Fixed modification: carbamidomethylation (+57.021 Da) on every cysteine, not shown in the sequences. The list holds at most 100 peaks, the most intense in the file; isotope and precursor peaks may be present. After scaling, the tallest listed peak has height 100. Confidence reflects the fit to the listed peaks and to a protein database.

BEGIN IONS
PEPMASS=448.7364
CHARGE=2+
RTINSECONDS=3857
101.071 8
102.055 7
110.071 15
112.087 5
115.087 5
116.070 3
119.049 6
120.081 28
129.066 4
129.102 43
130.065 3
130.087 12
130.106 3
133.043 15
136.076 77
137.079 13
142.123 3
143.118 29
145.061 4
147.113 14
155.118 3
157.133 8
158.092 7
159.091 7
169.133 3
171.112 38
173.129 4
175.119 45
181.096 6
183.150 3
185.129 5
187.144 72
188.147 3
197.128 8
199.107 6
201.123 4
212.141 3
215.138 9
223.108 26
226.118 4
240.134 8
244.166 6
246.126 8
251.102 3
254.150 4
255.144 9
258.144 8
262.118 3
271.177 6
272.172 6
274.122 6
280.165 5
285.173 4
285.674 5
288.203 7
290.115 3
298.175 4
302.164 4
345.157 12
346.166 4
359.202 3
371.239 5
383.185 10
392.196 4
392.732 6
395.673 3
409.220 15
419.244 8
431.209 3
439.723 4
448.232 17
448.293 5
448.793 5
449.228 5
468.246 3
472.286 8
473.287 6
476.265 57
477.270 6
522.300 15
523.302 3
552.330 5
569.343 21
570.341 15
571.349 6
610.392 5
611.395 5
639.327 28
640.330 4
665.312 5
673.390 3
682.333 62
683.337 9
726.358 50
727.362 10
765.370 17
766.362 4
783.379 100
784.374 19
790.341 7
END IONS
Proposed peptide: LGSYGMIR (99%)
Elemental formula: C39H65N11O11S | Share of listed intensity explained: 46% | Bond coverage: 7 of 7 | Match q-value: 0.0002 | Neutral mass: 895.458 Da | Stretches of unproven order: none
Fragment matches: 112.087 = imm(R-NH3), 136.076 = imm(Y), 137.079 = imm(Y) isotope, 143.118 = a2, 145.061 = GS internal, 158.092 = y1-NH3, 171.112 = b2, 175.119 = y1, 223.108 = SY-CO internal, 240.134 = b3-H2O, 251.102 = SY internal, 258.144 = b3, 271.177 = y2-NH3, 288.203 = y2, 383.185 = y7-H2O^2, 392.196 = y7^2, 419.244 = y3, 476.265 = y4, 477.270 = y4 isotope, 639.327 = y5, 640.330 = y5 isotope, 726.358 = y6, 727.362 = y6 isotope, 765.370 = y7-H2O, 783.379 = y7

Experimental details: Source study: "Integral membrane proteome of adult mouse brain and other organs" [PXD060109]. The biological material was derived from Mus musculus. Peptides were produced with trypsin as the protease.